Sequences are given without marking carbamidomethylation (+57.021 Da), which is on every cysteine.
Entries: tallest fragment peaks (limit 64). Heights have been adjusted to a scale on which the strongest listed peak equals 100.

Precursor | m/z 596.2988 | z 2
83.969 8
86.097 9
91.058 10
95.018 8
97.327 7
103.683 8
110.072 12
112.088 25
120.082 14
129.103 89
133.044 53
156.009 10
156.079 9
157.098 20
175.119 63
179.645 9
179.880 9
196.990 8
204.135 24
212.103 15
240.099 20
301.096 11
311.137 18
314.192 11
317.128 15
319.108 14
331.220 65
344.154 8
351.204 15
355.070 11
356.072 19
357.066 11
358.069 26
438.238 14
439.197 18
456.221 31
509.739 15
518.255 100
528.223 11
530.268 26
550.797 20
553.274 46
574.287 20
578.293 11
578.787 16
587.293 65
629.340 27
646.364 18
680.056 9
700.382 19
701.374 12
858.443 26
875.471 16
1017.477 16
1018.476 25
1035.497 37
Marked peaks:
ion	m/z
y1 +R	175.119
y2 +R	331.220
y5 +VSE	646.364
y8 +GTA	875.471
y8^2	438.238
y9 +C	1035.497
y9^2	518.255
b2 +GV	157.098
b3 +C	317.128
b10	1017.477
y2-NH3	314.192
y4-NH3	530.268
y5-NH3	629.340
y8-NH3	858.443
y9-NH3	1018.476
y9-NH3^2	509.739
b6-H2O	528.223
a2	129.103
parent-H2O^2	587.293
int CGT-H2O	301.096
int CGT	319.108
imm. R-NH3	112.088
imm. C(cam)	133.044
Candidate sequences: {"GVCGTAVSERR": "near certain, 99%"}
Monoisotopic mass: 1190.5826 Da
Mass error: +0.4 ppm
Explained intensity: 61%
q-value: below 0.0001
Order taken from the database: G1-V2, G4-A6, V7-E9

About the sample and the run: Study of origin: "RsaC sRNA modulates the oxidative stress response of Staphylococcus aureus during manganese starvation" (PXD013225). Origin (species): Staphylococcus aureus. Conditions of this sample: material: cytoplasmic proteins; method: label-free nanoLC-MS/MS. The protein sample was treated with trypsin for digestion.